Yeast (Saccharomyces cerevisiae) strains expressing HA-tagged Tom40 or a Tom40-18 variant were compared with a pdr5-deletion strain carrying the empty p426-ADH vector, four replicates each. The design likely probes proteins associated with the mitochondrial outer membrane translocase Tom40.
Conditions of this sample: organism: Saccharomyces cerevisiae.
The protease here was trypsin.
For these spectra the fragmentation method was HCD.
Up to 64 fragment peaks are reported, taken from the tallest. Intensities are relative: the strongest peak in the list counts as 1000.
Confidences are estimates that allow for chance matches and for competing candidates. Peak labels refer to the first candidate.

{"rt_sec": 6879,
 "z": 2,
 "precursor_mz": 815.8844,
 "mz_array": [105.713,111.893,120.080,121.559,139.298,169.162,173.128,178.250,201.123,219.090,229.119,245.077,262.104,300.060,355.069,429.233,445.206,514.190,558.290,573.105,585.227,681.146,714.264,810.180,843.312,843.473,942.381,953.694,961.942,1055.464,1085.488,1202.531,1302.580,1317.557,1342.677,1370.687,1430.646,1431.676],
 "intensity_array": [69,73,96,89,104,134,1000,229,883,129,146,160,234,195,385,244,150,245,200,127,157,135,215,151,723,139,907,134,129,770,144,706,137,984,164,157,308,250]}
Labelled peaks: 120.08 is Imm-F, 173.13 is a2, 201.12 is b2, 229.12 is ID internal, 300.06 is y2, 429.23 is b4, 514.19 is y4, 558.29 is b5-H2O, 585.23 is y5, 714.26 is y6, 843.31 is y7, 942.38 is y8, 1055.46 is y9, 1202.53 is y10, 1317.56 is y11, 1430.65 is y12
Ranked matches:
* SLIDFLVEEATLNE + a potassium ion in place of a proton (+37.956 Da) (site open) [90%]